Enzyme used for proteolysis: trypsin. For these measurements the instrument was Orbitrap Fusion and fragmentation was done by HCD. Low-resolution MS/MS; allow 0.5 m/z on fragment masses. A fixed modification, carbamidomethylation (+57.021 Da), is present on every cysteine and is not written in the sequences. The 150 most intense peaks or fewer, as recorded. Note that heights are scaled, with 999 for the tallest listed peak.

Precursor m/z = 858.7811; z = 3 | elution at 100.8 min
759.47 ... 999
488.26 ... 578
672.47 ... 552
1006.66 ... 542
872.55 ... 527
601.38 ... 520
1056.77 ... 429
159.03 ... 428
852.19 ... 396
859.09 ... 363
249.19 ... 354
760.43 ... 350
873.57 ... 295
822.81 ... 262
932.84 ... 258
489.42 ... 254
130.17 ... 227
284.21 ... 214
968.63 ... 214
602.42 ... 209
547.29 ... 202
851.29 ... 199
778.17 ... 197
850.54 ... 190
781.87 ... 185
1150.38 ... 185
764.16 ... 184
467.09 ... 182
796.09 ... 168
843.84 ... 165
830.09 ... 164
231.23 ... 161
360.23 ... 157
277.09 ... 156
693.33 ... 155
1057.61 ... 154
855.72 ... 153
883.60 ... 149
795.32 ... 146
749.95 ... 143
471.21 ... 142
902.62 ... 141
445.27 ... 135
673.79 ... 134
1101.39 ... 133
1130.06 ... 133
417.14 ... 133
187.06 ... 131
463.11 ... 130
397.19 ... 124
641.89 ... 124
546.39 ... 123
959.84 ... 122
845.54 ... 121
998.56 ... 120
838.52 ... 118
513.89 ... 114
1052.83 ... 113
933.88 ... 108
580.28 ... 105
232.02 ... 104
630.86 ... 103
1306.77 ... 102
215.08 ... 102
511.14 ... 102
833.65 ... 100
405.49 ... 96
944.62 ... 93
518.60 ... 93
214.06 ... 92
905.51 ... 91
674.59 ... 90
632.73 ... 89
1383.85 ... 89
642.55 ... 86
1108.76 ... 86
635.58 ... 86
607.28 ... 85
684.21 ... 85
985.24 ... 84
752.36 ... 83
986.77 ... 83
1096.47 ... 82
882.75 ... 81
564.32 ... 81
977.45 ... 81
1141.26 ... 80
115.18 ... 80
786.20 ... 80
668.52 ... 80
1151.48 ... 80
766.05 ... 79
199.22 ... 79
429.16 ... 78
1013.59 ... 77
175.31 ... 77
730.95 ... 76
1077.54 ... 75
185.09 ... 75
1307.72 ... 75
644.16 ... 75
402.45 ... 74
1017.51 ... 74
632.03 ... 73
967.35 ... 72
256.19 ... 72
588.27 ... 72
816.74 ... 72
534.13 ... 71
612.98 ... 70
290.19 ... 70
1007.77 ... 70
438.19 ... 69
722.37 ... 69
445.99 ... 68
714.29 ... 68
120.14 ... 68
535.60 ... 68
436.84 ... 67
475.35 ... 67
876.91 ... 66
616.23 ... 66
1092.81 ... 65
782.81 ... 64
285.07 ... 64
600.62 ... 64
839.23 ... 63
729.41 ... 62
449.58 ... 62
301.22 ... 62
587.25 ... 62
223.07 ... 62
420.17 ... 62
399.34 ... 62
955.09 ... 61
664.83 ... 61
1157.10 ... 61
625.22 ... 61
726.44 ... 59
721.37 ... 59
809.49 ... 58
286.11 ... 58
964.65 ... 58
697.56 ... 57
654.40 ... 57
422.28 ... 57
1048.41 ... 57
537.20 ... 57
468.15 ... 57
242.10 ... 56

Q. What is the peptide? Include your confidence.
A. EFWTFVREPGGPWLLSAIQQGR [confident]

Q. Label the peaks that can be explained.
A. 120.14 immonium F; 159.03 immonium W; 175.31 y1; 249.19 a2; 277.09 b2; 301.22 y5++; 360.23 y3; 436.84 y8++; 445.27 b3-H2O; 488.26 y4; 489.42 y4 M+1; 564.32 b4; 601.38 y5; 602.42 y5 M+1; 672.47 y6; 693.33 b5-H2O or b12-H2O++; 759.47 y7; 760.43 y7 M+1; 795.32 b13++; 852.19 b14++; 872.55 y8; 873.57 y8 M+1; 932.84 y17++; 968.63 y9-NH3; 1056.77 y19++; 1077.54 b8-H2O; 1306.77 b11

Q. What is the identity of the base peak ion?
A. The peak at m/z 759.47 is assigned to y7, which represents the last 7 residues (SAIQQGR), charge 1+.